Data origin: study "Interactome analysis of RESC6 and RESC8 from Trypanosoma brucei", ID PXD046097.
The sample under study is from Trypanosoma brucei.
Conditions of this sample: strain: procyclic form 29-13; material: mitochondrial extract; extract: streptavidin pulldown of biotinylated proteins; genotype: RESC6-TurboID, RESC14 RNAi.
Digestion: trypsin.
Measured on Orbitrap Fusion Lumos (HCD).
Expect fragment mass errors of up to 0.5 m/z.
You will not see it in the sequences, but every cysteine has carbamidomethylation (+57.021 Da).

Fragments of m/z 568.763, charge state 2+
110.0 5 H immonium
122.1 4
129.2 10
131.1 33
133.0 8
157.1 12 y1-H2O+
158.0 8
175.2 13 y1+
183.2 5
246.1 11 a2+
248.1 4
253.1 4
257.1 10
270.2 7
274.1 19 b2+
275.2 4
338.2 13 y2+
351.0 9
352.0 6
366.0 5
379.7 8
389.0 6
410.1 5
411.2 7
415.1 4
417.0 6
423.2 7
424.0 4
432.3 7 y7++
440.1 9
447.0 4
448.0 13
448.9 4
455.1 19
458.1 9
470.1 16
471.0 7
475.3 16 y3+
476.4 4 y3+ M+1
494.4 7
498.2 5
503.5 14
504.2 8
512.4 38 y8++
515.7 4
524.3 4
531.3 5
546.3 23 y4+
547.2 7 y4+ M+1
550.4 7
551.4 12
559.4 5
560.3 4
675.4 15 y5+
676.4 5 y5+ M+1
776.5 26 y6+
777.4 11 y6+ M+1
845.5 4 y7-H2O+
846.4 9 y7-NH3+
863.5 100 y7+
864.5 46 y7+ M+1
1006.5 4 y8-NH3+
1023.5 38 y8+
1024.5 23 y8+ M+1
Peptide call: ICSTEAHYR
Reliability: high
Molecular formula: C47H73N15O16S; Explained intensity: 58%; Source protein: Methyltransferase (Tb11.02.2710, Q385R2); Residues whose order the peaks leave open: none